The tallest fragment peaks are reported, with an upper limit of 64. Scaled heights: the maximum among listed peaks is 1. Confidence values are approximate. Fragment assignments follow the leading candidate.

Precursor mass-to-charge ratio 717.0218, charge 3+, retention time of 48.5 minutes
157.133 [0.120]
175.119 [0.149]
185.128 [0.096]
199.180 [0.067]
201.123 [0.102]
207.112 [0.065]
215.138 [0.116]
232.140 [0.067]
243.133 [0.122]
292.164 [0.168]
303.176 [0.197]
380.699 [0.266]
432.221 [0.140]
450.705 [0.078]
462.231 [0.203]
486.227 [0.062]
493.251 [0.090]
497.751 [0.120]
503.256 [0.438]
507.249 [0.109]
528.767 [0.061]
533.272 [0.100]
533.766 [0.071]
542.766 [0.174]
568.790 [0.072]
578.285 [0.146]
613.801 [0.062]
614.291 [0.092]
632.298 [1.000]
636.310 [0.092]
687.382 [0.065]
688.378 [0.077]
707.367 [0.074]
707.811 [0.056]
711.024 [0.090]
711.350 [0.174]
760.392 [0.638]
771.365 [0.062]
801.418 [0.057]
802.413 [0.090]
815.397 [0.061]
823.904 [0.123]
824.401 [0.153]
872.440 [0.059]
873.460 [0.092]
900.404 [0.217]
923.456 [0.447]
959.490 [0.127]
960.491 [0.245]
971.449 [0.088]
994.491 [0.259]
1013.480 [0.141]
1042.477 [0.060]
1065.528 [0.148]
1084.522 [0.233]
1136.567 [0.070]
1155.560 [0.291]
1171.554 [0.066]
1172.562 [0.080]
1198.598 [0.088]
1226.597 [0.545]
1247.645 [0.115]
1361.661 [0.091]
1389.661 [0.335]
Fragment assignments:
y6	632.298
y7	760.392
b11	1226.597
y8	923.456
y5	503.256
b12	1389.661
b10	1155.560
y7^2+	380.699
y9	994.491
b9	1084.522
b7	900.404
y8^2+	462.231
y3	303.176
b9^2+	542.766
parent-NH3^3+	711.350
int. YK	292.164
b14^2+ iso1	824.401
y1	175.119
y10	1065.528
b10^2+	578.285
b8	1013.480
y4	432.221
b14^2+	823.904
b2	243.133
int. LA-CO	157.133
y9^2+	497.751
a2	215.138
b8^2+	507.249
y10^2+	533.272
int. LA	185.128
y6-H2O	614.291
y17^3+	636.310
y13-NH3	1361.661
parent-H2O^3+	711.024
a11	1198.598
b7^2+	450.705
y11^2+	568.790
b9-H2O^2+	533.766
y11	1136.567
y2	232.140
b11^2+	613.801
b6	771.365
b14-NH3^2+	815.397
Proposed peptide: LENEREELAAAYKEAEAGR [high]
Modifications: none
Molecular formula: C90H145N27O34
Calculated monoisotopic mass: 2148.0447 Da
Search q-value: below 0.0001

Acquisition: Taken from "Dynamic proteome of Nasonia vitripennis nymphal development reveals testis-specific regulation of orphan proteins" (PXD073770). Derived from Nasonia vitripennis. Enzyme: trypsin. Note that the instrument was Q Exactive HF.